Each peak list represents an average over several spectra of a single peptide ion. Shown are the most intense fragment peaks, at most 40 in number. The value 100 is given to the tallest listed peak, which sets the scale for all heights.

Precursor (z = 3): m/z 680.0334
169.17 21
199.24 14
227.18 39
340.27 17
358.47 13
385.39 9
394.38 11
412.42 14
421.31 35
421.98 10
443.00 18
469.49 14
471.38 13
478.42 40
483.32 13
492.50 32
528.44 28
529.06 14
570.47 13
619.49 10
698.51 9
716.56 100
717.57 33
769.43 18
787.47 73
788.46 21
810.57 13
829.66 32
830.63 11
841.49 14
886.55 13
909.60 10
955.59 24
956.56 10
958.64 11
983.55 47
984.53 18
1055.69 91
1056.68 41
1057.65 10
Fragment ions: y5 (619.49), y6 +P (716.56), y7 +L (829.66), y8 +E (958.64), y9 +P (1055.69), y9^2 (528.44), b6 (787.47), b6^2 (394.38), b7^2 +P (443.00), b8 +V (983.55), b8^2 (492.50), y6-18 (698.51), b6-18 (769.43), b8-18^2 (483.32), y6 iso1 (717.57), b6 iso1 (788.46), y7 iso1 (830.63), b8 iso1 (984.53), y9 iso1 (1056.68)
Assignment: EERKEDPVPELPPYLVK (90%)
Chemical formula: C93H148N22O29
Monoisotopic mass: 2037.0783 Da
Bonds covered: 7 of 16
Source protein: DIMBOA UDP-glucosyltransferase BX9 (BX9, B4G072)
Residues: 162-178

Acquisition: The sample was obtained from Zea mays. Fragmentation used: HCD. Fragment masses are of low resolution, good to about 0.5 m/z.